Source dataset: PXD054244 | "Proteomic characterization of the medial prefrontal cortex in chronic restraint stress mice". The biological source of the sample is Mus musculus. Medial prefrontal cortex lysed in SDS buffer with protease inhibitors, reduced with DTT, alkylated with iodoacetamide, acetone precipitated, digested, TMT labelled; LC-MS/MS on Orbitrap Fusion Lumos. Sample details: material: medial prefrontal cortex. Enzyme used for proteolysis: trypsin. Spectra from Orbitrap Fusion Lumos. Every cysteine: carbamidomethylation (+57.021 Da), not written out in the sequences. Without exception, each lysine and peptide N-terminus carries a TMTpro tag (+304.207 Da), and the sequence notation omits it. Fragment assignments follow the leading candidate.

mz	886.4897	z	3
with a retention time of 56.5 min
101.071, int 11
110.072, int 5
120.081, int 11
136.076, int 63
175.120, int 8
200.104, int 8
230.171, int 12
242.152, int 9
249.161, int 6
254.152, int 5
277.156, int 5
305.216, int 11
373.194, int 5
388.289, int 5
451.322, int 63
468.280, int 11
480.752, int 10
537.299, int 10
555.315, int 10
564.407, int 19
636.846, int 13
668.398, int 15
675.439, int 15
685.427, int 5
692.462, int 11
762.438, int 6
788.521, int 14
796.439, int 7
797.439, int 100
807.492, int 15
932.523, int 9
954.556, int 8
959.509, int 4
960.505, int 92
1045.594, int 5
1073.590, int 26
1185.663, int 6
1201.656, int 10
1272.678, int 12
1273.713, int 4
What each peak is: {"Q immonium": 101.071, "F immonium": 120.081, "Y immonium": 136.076, "internal-QA": 200.104, "internal-IQ": 242.152, "internal-YI-28": 249.161, "internal-YI": 277.156, "tag ion": 305.216, "y1": 451.322, "b1": 468.280, "b2-18": 537.299, "b2": 555.315, "y2": 564.407, "y9^2+": 636.846, "b3": 668.398, "y3-17": 675.439, "y3": 692.462, "b4": 797.439, "y4": 807.492, "y5": 954.556, "b5": 960.505, "a6": 1045.594, "b6": 1073.590, "y8": 1185.663, "b7": 1201.656, "b8": 1272.678}
Likeliest peptide: YSLEYIQALSGSSFDQIK (very high, 99%)
Modified residues: only the fixed ones; Theoretical neutral mass: 2656.4245 Da; Precursor error: +8.6 ppm; Intensity explained: 85%; Protein match: Uroporphyrinogen-III synthase (Uros, P51163); Location: 203-220; Neutral mass: 2656.447 Da